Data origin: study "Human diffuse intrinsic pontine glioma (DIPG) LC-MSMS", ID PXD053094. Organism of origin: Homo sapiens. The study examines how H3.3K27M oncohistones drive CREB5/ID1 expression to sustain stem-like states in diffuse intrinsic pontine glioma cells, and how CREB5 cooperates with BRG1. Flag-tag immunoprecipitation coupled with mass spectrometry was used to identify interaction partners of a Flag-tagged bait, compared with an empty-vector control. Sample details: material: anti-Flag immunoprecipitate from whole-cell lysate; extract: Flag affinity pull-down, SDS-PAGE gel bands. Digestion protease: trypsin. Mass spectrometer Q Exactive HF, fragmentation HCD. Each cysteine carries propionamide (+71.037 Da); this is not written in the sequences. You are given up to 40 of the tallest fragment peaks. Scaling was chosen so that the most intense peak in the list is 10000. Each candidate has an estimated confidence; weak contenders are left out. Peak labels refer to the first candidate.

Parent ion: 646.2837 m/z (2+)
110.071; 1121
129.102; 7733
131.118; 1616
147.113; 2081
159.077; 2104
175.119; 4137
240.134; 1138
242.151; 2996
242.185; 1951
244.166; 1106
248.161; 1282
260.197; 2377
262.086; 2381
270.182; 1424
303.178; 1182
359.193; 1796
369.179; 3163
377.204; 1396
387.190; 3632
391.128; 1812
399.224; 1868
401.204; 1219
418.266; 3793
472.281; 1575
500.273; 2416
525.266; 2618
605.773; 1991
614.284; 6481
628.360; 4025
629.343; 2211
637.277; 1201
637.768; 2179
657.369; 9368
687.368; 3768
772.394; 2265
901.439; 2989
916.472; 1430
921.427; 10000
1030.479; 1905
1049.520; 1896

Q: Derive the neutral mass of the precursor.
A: M = (m/z − 1.00728) × 2 = 1290.553 Da.

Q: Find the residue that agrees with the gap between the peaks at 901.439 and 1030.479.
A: It works out to 129.040, which fits glutamate (E) (residue mass 129.043).

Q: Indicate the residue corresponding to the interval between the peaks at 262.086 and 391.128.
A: The peaks are 129.042 apart, matching glutamate (E) with residue mass 129.043.

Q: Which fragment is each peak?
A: [(175.12, "y1 +R"), (303.18, "y2 +Q"), (657.37, "y5 +PEK"), (772.39, "y6 +D"), (901.44, "y7 +E"), (1030.48, "y8 +E"), (262.09, "b2 +M(ox)N"), (391.13, "b3 +E"), (614.28, "precursor-CH4SO(2+)"), (637.28, "precursor-H2O(2+)"), (637.77, "precursor-NH3(2+)")]

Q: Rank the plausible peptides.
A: M(ox)NEEDPEKQR [firm]

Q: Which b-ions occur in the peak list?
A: b2 and b3.